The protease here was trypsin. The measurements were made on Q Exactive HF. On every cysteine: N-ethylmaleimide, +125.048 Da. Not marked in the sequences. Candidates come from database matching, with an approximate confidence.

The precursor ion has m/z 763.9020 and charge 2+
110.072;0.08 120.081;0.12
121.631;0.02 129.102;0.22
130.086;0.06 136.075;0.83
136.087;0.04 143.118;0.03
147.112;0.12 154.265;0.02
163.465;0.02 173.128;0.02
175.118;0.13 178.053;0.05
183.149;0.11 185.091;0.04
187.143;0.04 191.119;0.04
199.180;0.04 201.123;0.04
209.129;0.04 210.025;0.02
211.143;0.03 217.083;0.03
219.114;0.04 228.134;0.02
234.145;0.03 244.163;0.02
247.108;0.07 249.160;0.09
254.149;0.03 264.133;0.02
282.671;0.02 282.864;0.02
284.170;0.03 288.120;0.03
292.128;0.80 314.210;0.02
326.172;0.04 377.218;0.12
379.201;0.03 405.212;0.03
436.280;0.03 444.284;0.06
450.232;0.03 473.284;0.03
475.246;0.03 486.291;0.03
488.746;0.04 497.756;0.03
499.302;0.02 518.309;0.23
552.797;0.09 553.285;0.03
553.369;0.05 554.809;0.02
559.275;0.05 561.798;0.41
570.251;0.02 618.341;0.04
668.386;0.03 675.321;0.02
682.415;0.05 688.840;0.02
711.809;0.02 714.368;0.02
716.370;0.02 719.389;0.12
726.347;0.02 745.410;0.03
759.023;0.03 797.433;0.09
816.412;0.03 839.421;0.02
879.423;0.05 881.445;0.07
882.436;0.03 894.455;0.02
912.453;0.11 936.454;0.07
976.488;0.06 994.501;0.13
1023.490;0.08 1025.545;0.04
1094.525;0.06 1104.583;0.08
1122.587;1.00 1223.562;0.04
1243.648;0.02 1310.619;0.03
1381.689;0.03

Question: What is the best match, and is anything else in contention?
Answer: AGYIPIDEDRLHK (near certain, 99%)

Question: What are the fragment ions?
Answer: {"imm(H)": 110.072, "y1-H2O": 129.102, "y1-NH3": 130.086, "imm(Y)": 136.075, "y1": 147.112, "internal IP-CO": 183.149, "internal IP": 211.143, "a3": 264.133, "y2": 284.170, "b3": 292.128, "internal PID": 326.172, "a4": 377.218, "b4": 405.212, "y9-H2O(2+)": 552.797, "y9-NH3(2+)": 553.285, "y9(2+)": 561.798, "y10(2+)": 618.341, "y5": 668.386, "y6": 797.433, "y7": 912.453, "y8": 1025.545, "y9-H2O": 1104.583, "y9": 1122.587}
Probably co-isolated: FASEASGYQDNIAR, charge 2, m/z 764.86; its peaks: y1 175.118, b2 219.114, y4 473.284, y6 716.370, y8 936.454, y9 1023.490, y10 1094.525, y11 1223.562